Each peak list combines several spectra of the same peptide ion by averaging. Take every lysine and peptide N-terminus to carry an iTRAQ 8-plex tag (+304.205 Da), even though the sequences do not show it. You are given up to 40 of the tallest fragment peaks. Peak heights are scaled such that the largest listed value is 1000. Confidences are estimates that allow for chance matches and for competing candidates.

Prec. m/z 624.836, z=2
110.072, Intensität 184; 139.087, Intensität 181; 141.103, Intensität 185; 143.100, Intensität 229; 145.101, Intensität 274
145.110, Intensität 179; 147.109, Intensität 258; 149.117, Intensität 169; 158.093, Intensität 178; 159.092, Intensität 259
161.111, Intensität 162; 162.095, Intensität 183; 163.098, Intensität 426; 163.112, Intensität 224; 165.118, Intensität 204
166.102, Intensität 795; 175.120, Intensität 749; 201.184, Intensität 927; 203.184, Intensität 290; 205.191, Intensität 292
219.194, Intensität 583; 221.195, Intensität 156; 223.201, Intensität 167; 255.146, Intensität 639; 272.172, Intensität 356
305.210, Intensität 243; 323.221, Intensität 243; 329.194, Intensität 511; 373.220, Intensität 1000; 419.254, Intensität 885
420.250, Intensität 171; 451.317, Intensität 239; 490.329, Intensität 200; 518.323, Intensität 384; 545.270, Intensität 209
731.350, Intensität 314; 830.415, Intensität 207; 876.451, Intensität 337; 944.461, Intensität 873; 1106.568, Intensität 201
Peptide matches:
#1 NVWGDTPR	0.99
Modifications: only the fixed ones
Monoisotopic mass: 1247.6565 Da
Matched intensity: 43%
Bonds covered: 6 of 7
Species: Escherichia coli
Stretches of unproven order: G4-D5
Marked peaks: y1-17 at 158.093, immonium W at 159.092, y1 at 175.120, y2-17 at 255.146, y2 at 272.172, whole tag at 305.210, y3 at 373.220, b1 at 419.254, b1 iso1 at 420.250, a2 at 490.329, b2 at 518.323, y5 at 545.270, y6 at 731.350, y7 at 830.415, b5 at 876.451

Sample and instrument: Sample organism: Escherichia coli. Tandem mass spectra were obtained by HCD.